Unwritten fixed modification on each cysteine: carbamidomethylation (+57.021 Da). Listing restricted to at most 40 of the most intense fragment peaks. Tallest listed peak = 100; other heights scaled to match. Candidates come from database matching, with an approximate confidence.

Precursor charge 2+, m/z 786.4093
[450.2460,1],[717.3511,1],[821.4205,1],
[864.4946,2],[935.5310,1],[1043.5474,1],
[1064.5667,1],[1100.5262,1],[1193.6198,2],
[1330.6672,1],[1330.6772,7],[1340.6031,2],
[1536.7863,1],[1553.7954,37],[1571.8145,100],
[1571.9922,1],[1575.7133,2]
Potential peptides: {"QIHEEALSK[hydroxyisobutyryl]FQR": "very weak"}
Fragment ions:
1571.81 prec
1330.68 y10
1193.62 y9
864.49 y6
1064.57 y8
935.53 y7
450.25 y3
821.42 b7

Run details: Derived from Mus musculus. Sample conditions: material: kidney. The peptides result from digestion with trypsin. The instrument used was timsTOF Pro. Peaks come from MaxQuant's processed lists, in which most multiply charged fragments are given as 1+.